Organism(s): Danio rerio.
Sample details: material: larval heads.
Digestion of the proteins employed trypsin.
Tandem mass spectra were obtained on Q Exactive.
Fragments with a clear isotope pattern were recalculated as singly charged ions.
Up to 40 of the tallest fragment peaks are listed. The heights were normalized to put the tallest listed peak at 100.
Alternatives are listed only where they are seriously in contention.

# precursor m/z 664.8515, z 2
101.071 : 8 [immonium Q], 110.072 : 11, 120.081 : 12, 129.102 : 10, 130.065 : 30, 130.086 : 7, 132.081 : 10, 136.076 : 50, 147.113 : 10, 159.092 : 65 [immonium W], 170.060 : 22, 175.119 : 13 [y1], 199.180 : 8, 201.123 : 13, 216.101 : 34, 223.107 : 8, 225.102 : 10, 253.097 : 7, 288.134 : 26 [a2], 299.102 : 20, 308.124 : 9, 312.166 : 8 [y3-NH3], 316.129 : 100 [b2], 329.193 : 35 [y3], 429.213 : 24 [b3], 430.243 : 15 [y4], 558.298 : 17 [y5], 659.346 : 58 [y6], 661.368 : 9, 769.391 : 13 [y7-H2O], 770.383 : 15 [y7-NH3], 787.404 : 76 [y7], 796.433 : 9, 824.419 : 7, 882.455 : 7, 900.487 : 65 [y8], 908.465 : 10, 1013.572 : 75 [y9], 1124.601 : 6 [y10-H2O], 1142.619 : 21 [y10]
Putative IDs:
#1 WELLQTQTPGR (prob. 0.99)
Mods: none | Chemical formula: C59H93N17O18 | Mass error: -0.0 ppm | Share of listed intensity explained: 67% | Bonds covered: 9 of 10 | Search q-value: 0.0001 | Protein: Keratin, type II cytoskeletal 8 isoform X1 (si:dkey-222f2.1, F1RDG4) | Location: 111-121 | Protein's organism: Danio rerio | Neutral mass: 1327.688 Da